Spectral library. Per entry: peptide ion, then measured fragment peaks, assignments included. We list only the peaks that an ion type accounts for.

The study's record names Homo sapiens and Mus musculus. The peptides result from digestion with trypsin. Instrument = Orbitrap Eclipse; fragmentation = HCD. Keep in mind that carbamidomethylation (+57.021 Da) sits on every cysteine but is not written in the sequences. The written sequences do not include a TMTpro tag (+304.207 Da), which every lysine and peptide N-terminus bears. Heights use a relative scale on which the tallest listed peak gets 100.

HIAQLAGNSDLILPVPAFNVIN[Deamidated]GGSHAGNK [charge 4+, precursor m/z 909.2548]
120.081(6) (imm F)
141.102(8) (internal-PA-CO)
169.097(23) (internal-PA)
169.133(17) (internal-PV-CO)
197.128(12) (internal-PV)
211.144(9) (internal-LP)
262.118(10) (internal-FN)
278.182(7) (b2^2+)
305.214(13) (cleaved tag)
313.701(16) (b3^2+)
316.165(19) (internal-PAF)
361.187(6) (internal-FNV)
374.131(6) (internal-GNSD)
377.730(100) (b4^2+)
414.278(10) (a1)
430.208(31) (internal-PAFN)
434.272(51) (b5^2+)
442.273(52) (b1)
451.320(20) (y1)
469.791(35) (b6^2+)
498.301(18) (b7^2+)
516.281(8) (y8^2+)
527.362(6) (a2)
529.277(28) (internal-PAFNV)
555.323(17) (b8^2+)
555.357(33) (b2)
565.363(8) (y2)
573.795(10) (y9^2+)
598.838(10) (b9^2+)
622.384(37) (y3)
626.394(50) (b3)
630.335(9) (y10^2+)
647.346(13) (b10-H2O^2+)
647.840(27) (b10-NH3^2+)
656.352(85) (b10^2+)
693.421(26) (y4)
712.894(12) (b11^2+)
754.453(45) (b4)
830.480(13) (y5)
867.536(32) (b5)
885.464(7) (y15-H2O^2+)
894.470(22) (y15^2+)
938.574(21) (b6)
974.533(7) (y7)
995.595(8) (b7)
1031.555(34) (y8)
1128.569(6) (y9-H2O)
1129.559(6) (y9-NH3)
1146.582(47) (y9)
1259.665(20) (y10)
1311.698(13) (b10)
1424.781(6) (b11)
Certainty: confident, 99%

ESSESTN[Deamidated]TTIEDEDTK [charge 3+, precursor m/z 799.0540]
171.076(12) (internal-ST-H2O)
189.087(8) (internal-ST)
199.071(20) (internal-SE-H2O)
217.082(21) (internal-SE)
227.066(12) (internal-ED-H2O)
245.077(8) (internal-ED)
304.113(9) (internal-SSE)
305.214(23) (cleaved tag)
434.257(28) (b1)
451.320(66) (y1)
521.289(23) (b2)
552.368(62) (y2)
590.311(19) (b3-H2O)
608.320(36) (b3)
667.394(34) (y3)
709.368(12) (a4)
719.352(8) (b4-H2O)
737.363(100) (b4)
778.427(9) (y4-H2O)
796.438(20) (y4)
806.384(30) (b5-H2O)
824.395(64) (b5)
907.433(17) (b6-H2O)
911.464(31) (y5)
925.443(24) (b6)
1022.497(10) (y6-H2O)
1040.476(43) (b7)
1123.505(12) (b8-H2O)
1141.517(10) (b8)
1153.587(10) (y7)
1224.553(33) (b9-H2O)
1242.565(11) (b9)
Certainty: confident, 99%